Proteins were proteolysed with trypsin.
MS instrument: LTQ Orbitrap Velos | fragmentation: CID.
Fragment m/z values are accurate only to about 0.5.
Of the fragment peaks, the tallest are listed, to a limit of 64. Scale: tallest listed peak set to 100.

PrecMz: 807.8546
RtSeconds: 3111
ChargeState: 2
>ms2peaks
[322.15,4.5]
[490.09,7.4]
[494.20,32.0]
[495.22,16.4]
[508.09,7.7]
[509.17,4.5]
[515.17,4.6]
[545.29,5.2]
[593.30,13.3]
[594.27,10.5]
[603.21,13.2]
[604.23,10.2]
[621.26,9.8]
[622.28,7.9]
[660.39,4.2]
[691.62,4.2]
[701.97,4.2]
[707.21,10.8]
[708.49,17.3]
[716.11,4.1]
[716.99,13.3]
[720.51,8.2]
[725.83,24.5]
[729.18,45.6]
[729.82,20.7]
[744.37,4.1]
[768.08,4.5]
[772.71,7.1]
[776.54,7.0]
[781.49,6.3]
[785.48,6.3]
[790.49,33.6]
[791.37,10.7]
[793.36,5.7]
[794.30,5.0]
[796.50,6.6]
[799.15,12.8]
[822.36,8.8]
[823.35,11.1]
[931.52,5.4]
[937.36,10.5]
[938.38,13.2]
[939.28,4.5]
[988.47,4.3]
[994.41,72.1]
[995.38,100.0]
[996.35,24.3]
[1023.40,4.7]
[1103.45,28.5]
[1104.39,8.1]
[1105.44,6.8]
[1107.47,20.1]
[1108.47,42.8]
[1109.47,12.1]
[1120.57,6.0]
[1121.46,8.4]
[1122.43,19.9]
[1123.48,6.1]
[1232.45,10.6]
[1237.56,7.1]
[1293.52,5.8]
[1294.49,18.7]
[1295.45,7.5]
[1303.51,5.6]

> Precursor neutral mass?
Evaluating 2 × (m/z − 1.00728) gives 1613.695 Da.

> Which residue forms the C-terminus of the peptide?
Phenylalanine, symbol F.

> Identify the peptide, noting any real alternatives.
ASYGEIGDDNVGDRF, probability 0.99

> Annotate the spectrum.
490.09 b5-H2O, 494.20 y4, 508.09 b5, 593.30 y5, 603.21 b6-H2O, 621.26 b6, 660.39 b7-H2O, 707.21 y6, 729.18 y13++, 793.36 b8, 799.15 p-H2O++, 822.36 y7, 937.36 y8, 994.41 y9, 1103.45 b11-H2O, 1107.47 y10, 1121.46 b11

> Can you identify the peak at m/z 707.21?
m/z 707.21 is identified as y6, representing the last 6 residues (NVGDRF), charge 1+.